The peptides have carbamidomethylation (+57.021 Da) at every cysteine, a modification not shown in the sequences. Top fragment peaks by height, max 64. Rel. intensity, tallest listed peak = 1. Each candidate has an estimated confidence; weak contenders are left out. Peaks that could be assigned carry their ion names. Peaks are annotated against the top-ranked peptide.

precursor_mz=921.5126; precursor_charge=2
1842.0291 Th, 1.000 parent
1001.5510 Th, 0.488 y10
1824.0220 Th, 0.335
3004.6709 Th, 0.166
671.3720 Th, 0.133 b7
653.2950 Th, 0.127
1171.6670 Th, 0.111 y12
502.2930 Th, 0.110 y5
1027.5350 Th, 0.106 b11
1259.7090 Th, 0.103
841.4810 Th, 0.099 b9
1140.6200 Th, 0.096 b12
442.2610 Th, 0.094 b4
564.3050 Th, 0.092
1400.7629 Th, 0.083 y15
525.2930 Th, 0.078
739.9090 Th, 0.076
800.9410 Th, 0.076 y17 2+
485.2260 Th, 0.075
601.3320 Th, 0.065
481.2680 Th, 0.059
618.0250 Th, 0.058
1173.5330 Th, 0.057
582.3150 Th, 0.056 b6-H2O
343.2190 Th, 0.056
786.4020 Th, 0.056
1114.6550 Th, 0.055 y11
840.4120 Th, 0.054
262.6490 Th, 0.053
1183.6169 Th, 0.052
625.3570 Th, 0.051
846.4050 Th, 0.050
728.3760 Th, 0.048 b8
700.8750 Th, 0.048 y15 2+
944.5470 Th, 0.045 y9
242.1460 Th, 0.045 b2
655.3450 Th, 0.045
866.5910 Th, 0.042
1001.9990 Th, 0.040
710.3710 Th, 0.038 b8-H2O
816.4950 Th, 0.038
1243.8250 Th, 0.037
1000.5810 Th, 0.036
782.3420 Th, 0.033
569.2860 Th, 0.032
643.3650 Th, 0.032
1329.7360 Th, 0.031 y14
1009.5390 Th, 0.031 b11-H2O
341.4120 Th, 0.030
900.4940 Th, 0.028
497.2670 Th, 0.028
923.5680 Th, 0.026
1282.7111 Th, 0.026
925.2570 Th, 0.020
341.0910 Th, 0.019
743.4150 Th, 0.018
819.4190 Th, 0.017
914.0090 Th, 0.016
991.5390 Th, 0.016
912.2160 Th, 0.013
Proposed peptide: LQVTASAGIGELISNVAAK (99%)
Matched intensity: 55%
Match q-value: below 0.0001
From protein: CBS-domain-containing protein (PDIGIT_LOCUS11609, A0A9W4XUU2)
Location: 488-506
Precursor neutral mass: 1841.011 Da
Order not shown by the fragments: L1-Q2, V3-T4, S6-A7, I13-S14, N15-K19

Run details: The material is from Periconia digitata. Conditions of this sample: strain: Y3 (CNCM I-4278); material: mycelium. Digestion enzyme: trypsin. Mass spectrometer: timsTOF Pro.